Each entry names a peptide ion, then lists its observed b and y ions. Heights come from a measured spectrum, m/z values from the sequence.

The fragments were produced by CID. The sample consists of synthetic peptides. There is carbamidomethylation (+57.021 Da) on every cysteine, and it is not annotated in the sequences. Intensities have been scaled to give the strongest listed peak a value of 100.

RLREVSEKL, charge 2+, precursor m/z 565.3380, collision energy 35
<peaks>
Masse 499.791 Int. 100 b8^2
Masse 435.743 Int. 44 b7^2
Masse 476.271 Int. 10 y4
Masse 426.294 Int. 9 b3
Masse 260.197 Int. 4 y2
Masse 371.222 Int. 4 b6^2
Masse 555.336 Int. 4 b4
Masse 575.340 Int. 4 y5
Masse 870.479 Int. 3 b7
Masse 278.172 Int. 2 b4^2
Masse 704.383 Int. 2 y6
Masse 973.568 Int. 2 y8
Masse 270.192 Int. 1 b2
Masse 487.287 Int. 1 y8^2
</peaks>

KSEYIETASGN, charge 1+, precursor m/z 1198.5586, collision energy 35
<peaks>
Masse 922.452 Int. 100 b8
Masse 1009.484 Int. 69 b9
Masse 1066.505 Int. 48 b10
Masse 750.367 Int. 36 b6
Masse 851.415 Int. 28 b7
Masse 621.324 Int. 21 b5
Masse 854.389 Int. 6 y8
Masse 1070.464 Int. 6 y10
Masse 508.240 Int. 4 b4
Masse 691.326 Int. 4 y7
Masse 449.199 Int. 3 y5
Masse 578.242 Int. 3 y6
Masse 983.432 Int. 2 y9
</peaks>

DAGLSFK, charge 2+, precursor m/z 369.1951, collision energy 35
<peaks>
Masse 551.319 Int. 100 y5
Masse 187.071 Int. 37 b2
Masse 381.213 Int. 30 y3
Masse 357.177 Int. 12 b4
Masse 244.093 Int. 8 b3
Masse 494.297 Int. 8 y4
Masse 311.682 Int. 6 y6^2
Masse 294.181 Int. 3 y2
Masse 147.113 Int. 2 y1
Masse 444.209 Int. 1 b5
</peaks>

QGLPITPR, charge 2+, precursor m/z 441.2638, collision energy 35
<peaks>
Masse 583.356 Int. 100 y5
Masse 292.182 Int. 76 y5^2
Masse 299.171 Int. 58 b3
Masse 373.219 Int. 43 y3
Masse 272.172 Int. 23 y2
Masse 348.724 Int. 8 y6^2
Masse 486.303 Int. 6 y4
Masse 186.087 Int. 4 b2
Masse 243.655 Int. 4 y4^2
Masse 696.440 Int. 3 y6
Masse 509.308 Int. 2 b5
Masse 610.356 Int. 1 b6
Masse 753.462 Int. 1 y7
</peaks>

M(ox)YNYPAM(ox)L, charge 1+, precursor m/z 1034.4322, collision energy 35
<peaks>
Masse 447.227 Int. 100 y4
Masse 610.291 Int. 38 y5
Masse 903.338 Int. 27 b7
Masse 588.212 Int. 23 b4
Masse 724.333 Int. 12 y6
Masse 756.302 Int. 7 b6
Masse 425.149 Int. 5 b3
Masse 311.106 Int. 2 b2
Masse 350.174 Int. 2 y3
Masse 887.397 Int. 2 y7
Masse 685.265 Int. 1 b5
</peaks>

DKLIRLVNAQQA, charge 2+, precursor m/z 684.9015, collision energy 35
<peaks>
Masse 640.378 Int. 100 b11^2
Masse 838.551 Int. 39 b7
Masse 1151.690 Int. 23 b10
Masse 627.388 Int. 17 y11^2
Masse 1023.631 Int. 17 b9
Masse 952.594 Int. 16 b8
Masse 626.398 Int. 12 b5
Masse 576.348 Int. 11 b10^2
Masse 531.252 Int. 10 y5
Masse 899.506 Int. 9 y8
Masse 1012.590 Int. 7 y9
Masse 218.114 Int. 6 y2
Masse 1125.674 Int. 6 y10
Masse 470.297 Int. 5 b4
Masse 630.321 Int. 5 y6
Masse 739.482 Int. 5 b6
Masse 346.172 Int. 4 y3
Masse 417.209 Int. 4 y4
Masse 357.213 Int. 3 b3
Masse 743.405 Int. 3 y7
Masse 512.319 Int. 2 b9^2
Masse 244.129 Int. 1 b2
</peaks>

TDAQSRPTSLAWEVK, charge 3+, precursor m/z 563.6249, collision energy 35
<peaks>
Masse 736.896 Int. 100 y13^2
Masse 637.349 Int. 45 y11^2
Masse 701.378 Int. 36 y12^2
Masse 794.410 Int. 11 y14^2
Masse 217.082 Int. 9 b2
Masse 515.782 Int. 9 y9^2
Masse 593.833 Int. 6 y10^2
Masse 632.340 Int. 6 y5
Masse 722.347 Int. 4 b13^2
Masse 246.181 Int. 3 y2
Masse 288.119 Int. 3 b3
Masse 416.178 Int. 3 b4
Masse 529.267 Int. 3 b10^2
Masse 659.311 Int. 3 b6
Masse 1030.557 Int. 3 y9
Masse 330.159 Int. 2 b6^2
Masse 745.424 Int. 2 y6
Masse 832.456 Int. 2 y7
Masse 429.209 Int. 1 b8^2
Masse 771.881 Int. 1 b14^2
</peaks>